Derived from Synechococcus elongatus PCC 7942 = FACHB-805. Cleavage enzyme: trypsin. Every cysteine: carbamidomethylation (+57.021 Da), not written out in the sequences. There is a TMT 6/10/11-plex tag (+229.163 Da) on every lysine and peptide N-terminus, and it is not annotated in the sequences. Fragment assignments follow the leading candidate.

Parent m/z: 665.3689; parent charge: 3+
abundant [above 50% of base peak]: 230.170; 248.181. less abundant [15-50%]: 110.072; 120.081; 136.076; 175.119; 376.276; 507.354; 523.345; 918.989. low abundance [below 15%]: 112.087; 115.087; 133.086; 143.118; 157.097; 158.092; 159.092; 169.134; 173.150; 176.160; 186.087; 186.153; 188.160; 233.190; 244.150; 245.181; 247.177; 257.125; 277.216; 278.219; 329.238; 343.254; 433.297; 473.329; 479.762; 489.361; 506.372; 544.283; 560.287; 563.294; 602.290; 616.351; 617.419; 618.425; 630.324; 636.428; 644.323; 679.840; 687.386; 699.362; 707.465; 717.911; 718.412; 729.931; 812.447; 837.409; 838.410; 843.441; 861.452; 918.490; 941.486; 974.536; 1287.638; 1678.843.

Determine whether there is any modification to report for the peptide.
No modification to report.

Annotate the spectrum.
y1+ 376.276
y2+ 523.345
y3+ 636.428
y4+ 707.465
y10++ 717.911
b3+ 560.287
b6++ 479.762
b7++ 544.283
b9+ 1287.638
b9++ 644.323
b10++ 679.840
b4-NH3+ 699.362
b5-NH3+ 812.447
b6-NH3+ 941.486
imm. R-NH3 112.087
imm. F 120.081
cleaved tag 230.170
y10++ isotope 718.412

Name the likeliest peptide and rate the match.
NTDRLEEAEALFK [0.99]

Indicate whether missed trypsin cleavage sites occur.
It contains 1, located after R4.